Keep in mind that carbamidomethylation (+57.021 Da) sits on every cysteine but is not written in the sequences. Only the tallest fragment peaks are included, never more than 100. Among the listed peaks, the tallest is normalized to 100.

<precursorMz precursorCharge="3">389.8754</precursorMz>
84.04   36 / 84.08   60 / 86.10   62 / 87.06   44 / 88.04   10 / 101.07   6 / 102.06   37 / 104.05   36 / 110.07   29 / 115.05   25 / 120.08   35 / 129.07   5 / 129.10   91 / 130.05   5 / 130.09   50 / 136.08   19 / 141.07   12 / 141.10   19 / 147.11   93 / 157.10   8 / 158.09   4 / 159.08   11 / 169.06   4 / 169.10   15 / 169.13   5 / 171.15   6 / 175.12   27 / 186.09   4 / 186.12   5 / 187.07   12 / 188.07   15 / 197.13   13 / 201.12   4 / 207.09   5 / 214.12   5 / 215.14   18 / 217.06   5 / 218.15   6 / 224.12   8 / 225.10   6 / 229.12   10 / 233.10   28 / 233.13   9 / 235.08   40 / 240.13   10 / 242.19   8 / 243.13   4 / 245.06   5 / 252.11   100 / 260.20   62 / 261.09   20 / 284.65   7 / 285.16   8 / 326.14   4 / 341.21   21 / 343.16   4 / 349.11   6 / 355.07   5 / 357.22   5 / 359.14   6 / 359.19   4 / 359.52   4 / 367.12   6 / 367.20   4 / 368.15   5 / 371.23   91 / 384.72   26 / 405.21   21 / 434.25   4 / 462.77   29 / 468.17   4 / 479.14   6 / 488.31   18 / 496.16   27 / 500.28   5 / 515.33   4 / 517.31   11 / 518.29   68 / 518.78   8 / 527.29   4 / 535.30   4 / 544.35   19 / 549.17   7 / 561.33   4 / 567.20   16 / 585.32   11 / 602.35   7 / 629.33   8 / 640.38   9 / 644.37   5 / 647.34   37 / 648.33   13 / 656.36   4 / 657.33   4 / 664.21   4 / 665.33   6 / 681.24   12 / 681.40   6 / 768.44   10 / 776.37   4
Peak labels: 147.11 (y1 +K), 260.20 (y2 +L), 544.35 (y5 +GVQ), 681.40 (y6 +H), 341.21 (y6++), 768.44 (y7 +S), 384.72 (y7++), 434.25 (y8++ +V), 462.77 (y9++ +G), 527.29 (y10++ +E), 115.05 (b2 +GG), 129.10 (y1-H2O), 130.09 (y1-NH3), 242.19 (y2-H2O), 371.23 (y3-NH3), 87.06 (a2), 285.16 (internal-GVQ), 343.16 (internal-GEGV), 84.04 (E-H2O immonium), 84.08 (K-NH3 immonium), 86.10 (L/I immonium), 101.07 (Q immonium), 102.06 (E immonium), 110.07 (H immonium)
Putative peptide: GGEGVSHGVQLK (near certain, 99%)
PTMs: none
Elemental formula: C49H82N16O17
Monoisotopic mass: 1166.6044 Da
Mass error: -0.0 ppm
Intensity explained: 47%
Bond coverage: 8 of 11
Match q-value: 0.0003
Protein match: Putative 5-nucleotidase family protein (PBR_1111, D8E021)
Residues: 157-168
Organism: Segatella baroniae
Precursor neutral mass: 1166.604 Da

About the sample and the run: The material is from Segatella baroniae B14. Protein extraction, SDS-PAGE, in-gel tryptic digest, STAGE tips; nano-LC (C18, 110 min gradient) on Q Exactive HF-X, label-free quantification with MaxQuant. Experimental condition: strain: B14; material: cells; medium: M2-B. The proteins were cleaved with trypsin. Frag. method: HCD.